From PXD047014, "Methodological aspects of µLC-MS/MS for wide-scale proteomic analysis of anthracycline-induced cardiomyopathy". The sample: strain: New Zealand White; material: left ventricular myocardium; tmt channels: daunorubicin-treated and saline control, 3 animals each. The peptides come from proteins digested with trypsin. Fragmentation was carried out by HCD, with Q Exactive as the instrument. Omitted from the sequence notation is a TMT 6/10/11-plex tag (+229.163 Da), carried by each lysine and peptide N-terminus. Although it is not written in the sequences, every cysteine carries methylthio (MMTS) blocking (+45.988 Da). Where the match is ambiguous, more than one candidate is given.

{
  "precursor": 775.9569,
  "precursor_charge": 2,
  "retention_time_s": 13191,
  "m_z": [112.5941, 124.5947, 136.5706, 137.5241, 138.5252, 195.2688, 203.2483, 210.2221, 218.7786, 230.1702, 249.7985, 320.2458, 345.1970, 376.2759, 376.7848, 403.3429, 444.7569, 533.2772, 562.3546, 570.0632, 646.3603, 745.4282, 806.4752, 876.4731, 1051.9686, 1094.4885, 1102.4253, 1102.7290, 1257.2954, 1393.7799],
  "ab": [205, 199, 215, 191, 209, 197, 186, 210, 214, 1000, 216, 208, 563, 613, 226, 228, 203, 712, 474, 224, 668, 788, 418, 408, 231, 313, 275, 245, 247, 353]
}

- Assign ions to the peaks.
  230.17: whole tag | 345.20: b1 | 376.28: y1 | 533.28: b3 | 562.35: y2 | 646.36: b4 | 745.43: b5 | 806.48: y4 | 876.47: b6

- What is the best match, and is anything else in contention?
  - DTSLVMLWK (99%)

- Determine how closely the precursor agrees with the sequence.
  The m/z calculates to 775.9545, so the error is +3.1 ppm.

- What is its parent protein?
  Myomesin 2 (MYOM2, G1T4T6), residues 776 to 784.